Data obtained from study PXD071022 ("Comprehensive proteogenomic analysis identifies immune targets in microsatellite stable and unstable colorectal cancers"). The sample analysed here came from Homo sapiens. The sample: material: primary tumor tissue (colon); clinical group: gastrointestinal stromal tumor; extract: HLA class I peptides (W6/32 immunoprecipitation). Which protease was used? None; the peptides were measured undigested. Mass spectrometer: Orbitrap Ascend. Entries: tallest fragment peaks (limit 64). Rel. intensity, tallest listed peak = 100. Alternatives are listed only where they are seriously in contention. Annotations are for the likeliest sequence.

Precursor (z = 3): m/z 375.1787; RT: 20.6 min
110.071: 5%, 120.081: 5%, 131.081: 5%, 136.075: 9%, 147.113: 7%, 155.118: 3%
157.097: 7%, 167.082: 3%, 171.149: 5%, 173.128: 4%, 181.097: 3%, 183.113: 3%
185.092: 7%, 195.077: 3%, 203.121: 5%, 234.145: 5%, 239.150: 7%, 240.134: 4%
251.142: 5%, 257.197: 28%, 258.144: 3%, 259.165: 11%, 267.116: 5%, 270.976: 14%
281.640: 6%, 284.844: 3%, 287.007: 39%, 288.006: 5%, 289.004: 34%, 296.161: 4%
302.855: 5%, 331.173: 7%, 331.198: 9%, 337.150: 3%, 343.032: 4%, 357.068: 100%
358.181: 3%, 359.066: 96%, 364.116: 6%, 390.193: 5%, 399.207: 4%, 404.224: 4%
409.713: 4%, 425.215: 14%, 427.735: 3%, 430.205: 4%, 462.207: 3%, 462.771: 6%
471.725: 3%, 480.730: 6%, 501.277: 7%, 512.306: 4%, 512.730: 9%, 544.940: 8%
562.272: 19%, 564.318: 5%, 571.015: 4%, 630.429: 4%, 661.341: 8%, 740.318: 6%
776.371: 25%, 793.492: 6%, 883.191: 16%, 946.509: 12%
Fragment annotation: y3 at 425.215 | y4 at 562.272 | y4^2 at 281.640 | y5 at 661.341 | y5^2 at 331.173 | y6 at 776.371 | y7^2 at 462.207 | y8^2 at 512.730 | b8^2 at 471.725 | y7-CH4SO^2 at 430.205 | y8-CH4SO^2 at 480.730 | b2-H2O at 183.113 | a2 at 173.128 | imm H at 110.071 | imm Y at 136.075
Match: VTM(ox)DVHSRY (0.99)
PTMs: oxidation on M3 | Chemical formula: C47H74N14O16S | Precursor mass error: +1.3 ppm | Matched intensity: 19% | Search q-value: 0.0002 | Source protein: RNA cytidine acetyltransferase (NAT10, Q9H0A0) | Position in protein: 163-171 | Species: Homo sapiens | Neutral mass: 1122.514 Da